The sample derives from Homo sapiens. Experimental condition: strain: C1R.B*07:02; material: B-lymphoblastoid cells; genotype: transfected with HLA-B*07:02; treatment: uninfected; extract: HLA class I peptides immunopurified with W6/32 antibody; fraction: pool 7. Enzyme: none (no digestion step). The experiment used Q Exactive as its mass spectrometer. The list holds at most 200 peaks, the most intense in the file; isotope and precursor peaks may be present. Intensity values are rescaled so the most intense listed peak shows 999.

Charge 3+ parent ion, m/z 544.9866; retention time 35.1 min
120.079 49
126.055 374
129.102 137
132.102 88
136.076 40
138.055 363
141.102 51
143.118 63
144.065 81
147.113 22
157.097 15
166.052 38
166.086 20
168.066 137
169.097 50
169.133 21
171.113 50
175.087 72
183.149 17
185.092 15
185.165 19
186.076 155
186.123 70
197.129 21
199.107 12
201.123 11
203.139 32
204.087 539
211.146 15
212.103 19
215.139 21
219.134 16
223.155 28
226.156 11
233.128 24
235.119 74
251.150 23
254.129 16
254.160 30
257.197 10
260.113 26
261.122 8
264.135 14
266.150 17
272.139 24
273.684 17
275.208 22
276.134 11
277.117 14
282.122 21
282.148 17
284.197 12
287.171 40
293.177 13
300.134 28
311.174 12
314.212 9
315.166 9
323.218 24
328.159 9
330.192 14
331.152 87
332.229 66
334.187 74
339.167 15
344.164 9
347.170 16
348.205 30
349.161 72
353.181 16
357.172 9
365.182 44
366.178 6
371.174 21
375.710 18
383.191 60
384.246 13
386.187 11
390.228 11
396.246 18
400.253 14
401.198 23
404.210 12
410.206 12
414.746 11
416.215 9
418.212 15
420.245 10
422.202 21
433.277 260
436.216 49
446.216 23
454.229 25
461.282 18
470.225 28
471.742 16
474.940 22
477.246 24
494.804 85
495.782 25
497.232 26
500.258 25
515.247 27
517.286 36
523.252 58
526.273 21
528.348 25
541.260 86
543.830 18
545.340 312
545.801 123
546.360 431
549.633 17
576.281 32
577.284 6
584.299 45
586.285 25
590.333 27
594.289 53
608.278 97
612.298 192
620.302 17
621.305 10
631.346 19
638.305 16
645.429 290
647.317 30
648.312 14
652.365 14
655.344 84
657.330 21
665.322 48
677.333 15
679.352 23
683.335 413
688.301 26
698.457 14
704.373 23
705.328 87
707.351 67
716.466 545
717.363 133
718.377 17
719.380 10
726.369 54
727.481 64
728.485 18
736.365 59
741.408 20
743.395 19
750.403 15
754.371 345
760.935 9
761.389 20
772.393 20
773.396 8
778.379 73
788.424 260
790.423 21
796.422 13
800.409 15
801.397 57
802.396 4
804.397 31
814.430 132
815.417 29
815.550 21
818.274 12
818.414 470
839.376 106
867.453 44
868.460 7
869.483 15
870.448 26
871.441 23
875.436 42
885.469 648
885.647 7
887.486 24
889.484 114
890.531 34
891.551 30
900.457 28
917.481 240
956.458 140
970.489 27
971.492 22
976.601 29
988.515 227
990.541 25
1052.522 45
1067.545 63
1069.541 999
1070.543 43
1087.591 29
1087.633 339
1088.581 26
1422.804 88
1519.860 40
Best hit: LPHIENGGVAVLTGKK
Probability: 0.99
Modifications: none; Formula: C73H125N21O21; Calculated mass: 1631.9359 Da; Error: +1.3 ppm; Explained intensity: 23%; Backbone bonds with an ion: 15 of 15; Taxon: Homo sapiens; Measured neutral mass: 1631.938 Da
Fragment matches: 716.466 is y7; 818.414 is b8; 645.429 is y6; 433.277 is y4; 917.481 is b9; 988.515 is b10; 129.102 is y1-H2O; 889.484 is a9; 1422.804 is y14; 332.229 is y3; 287.171 is int. TGK; 1519.860 is y15; 348.205 is b3; 1087.591 is b11; 900.457 is b9-NH3; 590.333 is b5; 528.348 is y5-H2O; 477.246 is int. PHIE; 323.218 is y6^2+; 401.198 is b8-NH3^2+; 704.373 is b6; 147.113 is y1; 474.940 is y14^3+; 275.208 is y2; 790.423 is a8; 761.389 is b7; 461.282 is b4; 273.684 is y5^2+; 183.149 is a2; 211.146 is b2; 800.409 is b8-H2O; 400.253 is int. LTGK; 698.457 is y7-H2O; 330.192 is b3-H2O; 648.312 is int. PHIENG; 284.197 is int. AVL; 257.197 is y2-H2O; 328.159 is int. NGGV; 314.212 is y6-H2O^2+